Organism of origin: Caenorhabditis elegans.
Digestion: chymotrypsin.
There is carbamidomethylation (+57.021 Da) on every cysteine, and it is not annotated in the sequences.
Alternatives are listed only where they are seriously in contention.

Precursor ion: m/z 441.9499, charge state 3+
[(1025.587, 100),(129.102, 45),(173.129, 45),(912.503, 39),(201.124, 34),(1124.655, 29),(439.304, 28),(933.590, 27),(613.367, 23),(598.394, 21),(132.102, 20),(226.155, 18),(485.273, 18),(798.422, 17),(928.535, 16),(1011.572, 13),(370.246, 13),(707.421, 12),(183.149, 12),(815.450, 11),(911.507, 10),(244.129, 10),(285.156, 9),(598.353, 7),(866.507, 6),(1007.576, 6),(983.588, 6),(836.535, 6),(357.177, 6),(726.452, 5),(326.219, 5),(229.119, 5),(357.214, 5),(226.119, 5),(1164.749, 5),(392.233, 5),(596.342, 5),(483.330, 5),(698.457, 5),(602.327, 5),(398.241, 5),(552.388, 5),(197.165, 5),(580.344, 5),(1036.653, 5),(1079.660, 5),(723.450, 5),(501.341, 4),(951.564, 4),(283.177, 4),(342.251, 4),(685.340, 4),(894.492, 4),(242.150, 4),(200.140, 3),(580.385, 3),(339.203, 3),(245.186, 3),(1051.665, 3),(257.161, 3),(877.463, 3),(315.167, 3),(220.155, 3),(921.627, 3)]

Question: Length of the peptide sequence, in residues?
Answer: It contains 13 residues.

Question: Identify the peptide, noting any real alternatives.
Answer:
1. KDLGAKIPKGAIL 99%

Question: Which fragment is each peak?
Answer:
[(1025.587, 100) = ?,(129.102, 45) = ?,(173.129, 45) = ?,(912.503, 39) = ?,(201.124, 34) = ?,(1124.655, 29) = ?,(439.304, 28) = ?,(933.590, 27) = b(9)-H2O,(613.367, 23) = b(6),(598.394, 21) = y(6),(132.102, 20) = y(1),(226.155, 18) = ?,(485.273, 18) = b(5),(798.422, 17) = ?,(928.535, 16) = ?,(1011.572, 13) = ?,(370.246, 13) = internal LGAK,(707.421, 12) = ?,(183.149, 12) = ?,(815.450, 11) = ?,(911.507, 10) = ?,(244.129, 10) = b(2),(285.156, 9) = ?,(598.353, 7) = ?,(866.507, 6) = ?,(1007.576, 6) = ?,(983.588, 6) = ?,(836.535, 6) = ?,(357.177, 6) = internal DLGA,(726.452, 5) = b(7),(326.219, 5) = ?,(229.119, 5) = ?,(357.214, 5) = b(3),(226.119, 5) = b(2)-H2O,(1164.749, 5) = ?,(392.233, 5) = ?,(596.342, 5) = b(6)-NH3,(483.330, 5) = ?,(698.457, 5) = a(7),(602.327, 5) = ?,(398.241, 5) = ?,(552.388, 5) = ?,(197.165, 5) = ?,(580.344, 5) = ?,(1036.653, 5) = ?,(1079.660, 5) = b(11),(723.450, 5) = ?,(501.341, 4) = y(5),(951.564, 4) = ?,(283.177, 4) = internal PKG,(342.251, 4) = ?,(685.340, 4) = ?,(894.492, 4) = ?,(242.150, 4) = internal LGA,(200.140, 3) = ?,(580.385, 3) = ?,(339.203, 3) = b(3)-H2O,(245.186, 3) = y(2),(1051.665, 3) = a(11),(257.161, 3) = internal GAK,(877.463, 3) = ?,(315.167, 3) = ?,(220.155, 3) = ?,(921.627, 3) = ?]

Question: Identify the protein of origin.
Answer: AFG3-like protein spg-7 (spg-7, Q9N3T5), residues 319 to 331.